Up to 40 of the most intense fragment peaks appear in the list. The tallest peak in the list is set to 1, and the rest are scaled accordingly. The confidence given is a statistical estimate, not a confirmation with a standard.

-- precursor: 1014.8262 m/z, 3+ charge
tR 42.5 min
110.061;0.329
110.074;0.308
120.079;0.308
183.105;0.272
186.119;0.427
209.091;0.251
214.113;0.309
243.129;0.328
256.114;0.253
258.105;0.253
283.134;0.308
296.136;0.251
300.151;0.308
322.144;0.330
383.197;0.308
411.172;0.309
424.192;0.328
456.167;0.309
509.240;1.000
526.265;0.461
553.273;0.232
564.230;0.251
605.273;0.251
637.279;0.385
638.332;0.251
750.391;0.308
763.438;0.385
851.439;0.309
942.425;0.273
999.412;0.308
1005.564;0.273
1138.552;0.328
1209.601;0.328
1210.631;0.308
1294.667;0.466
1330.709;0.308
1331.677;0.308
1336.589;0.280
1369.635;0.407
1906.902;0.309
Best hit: [+57.0215]-GVSAHQITTGEAC[+57.0215]HLEASMIEGAFDLLK - 0.20; alternatively GVSAH[+57.0215]QITTGEAC[+57.0215]HLEASMIEGAFDLLK - 0.15; alternatively anything else - 0.65
Assignments (first sequence):
110.07,imm(H)
120.08,imm(F)
296.14,int(SAH)
424.19,int(SAHQ)
509.24,b5
750.39,b7
763.44,y7
851.44,b8
1005.56,y9
1138.55,b11
1209.60,b12
1294.67,y12
1369.64,b13
1906.90,b18

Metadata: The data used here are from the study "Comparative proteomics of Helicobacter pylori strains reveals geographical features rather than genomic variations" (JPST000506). Sample conditions: organism: Helicobacter pylori. The protease used was trypsin.